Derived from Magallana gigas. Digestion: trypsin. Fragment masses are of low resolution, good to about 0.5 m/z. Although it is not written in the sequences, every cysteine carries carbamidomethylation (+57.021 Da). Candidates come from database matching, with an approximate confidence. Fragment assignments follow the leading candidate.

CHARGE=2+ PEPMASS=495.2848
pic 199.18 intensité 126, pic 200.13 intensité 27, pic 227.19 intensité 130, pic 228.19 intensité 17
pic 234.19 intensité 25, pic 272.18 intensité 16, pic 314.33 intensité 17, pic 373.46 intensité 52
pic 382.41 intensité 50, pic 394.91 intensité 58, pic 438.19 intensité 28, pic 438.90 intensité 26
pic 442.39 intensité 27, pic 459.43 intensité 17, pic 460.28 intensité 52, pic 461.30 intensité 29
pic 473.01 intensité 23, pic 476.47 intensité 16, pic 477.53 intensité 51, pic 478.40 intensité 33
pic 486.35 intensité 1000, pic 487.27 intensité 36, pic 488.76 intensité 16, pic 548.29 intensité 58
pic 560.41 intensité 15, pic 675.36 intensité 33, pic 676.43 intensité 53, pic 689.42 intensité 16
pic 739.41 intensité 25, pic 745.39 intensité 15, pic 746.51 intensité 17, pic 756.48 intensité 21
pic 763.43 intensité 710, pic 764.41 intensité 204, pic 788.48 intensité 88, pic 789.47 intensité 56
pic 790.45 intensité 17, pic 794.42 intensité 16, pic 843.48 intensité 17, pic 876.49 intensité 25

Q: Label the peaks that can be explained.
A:
234.19	y2
548.29	y5
676.43	y6
763.43	y7
382.41	y7^2
876.49	y8
438.90	y8^2
227.19	b2
442.39	b4
756.48	b7
843.48	b8
739.41	b7-17
199.18	a2
486.35	p-18^2
764.41	y7 M+1

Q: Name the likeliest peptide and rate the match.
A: LLSQSNISK
Conf.: 99%
Not ruled out: nothing close

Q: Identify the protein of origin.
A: non-specific serine/threonine protein kinase (CGI_10011096, K1QXI4), residues 94 to 102 (not unique: other genes encoding it, 5).

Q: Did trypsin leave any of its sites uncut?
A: No.

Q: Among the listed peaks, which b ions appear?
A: b2, b4, b7 and b8.